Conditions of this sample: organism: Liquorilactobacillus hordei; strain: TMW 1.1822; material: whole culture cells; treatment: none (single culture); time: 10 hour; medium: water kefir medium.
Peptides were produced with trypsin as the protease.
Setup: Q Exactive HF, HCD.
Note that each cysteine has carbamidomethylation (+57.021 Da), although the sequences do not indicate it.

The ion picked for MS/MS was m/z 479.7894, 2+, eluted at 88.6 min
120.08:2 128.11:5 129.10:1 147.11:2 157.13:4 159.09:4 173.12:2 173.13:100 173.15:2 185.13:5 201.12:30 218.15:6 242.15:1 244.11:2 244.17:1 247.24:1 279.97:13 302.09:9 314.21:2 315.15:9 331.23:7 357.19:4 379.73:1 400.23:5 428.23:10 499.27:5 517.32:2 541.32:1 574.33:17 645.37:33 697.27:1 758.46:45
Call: SIIAGWLAK
Posterior probability: 99%
Competing matches: none
Modified residues: none | Formula: C46H75N11O11 | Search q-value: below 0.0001 | Protein's organism: Liquorilactobacillus hordei | Precursor neutral mass: 957.564 Da
Labelled peaks: y1-H2O at 129.10; y1 at 147.11; internal IA-CO at 157.13; immonium W at 159.09; a2 at 173.13; internal IA at 185.13; b2 at 201.12; y2 at 218.15; internal IAG at 242.15; internal GW at 244.11; b3 at 314.21; internal AGW at 315.15; y3 at 331.23; internal GWL at 357.19; y7++ at 379.73; internal IAGW at 428.23; y4 at 517.32; y5 at 574.33; y6 at 645.37; y7 at 758.46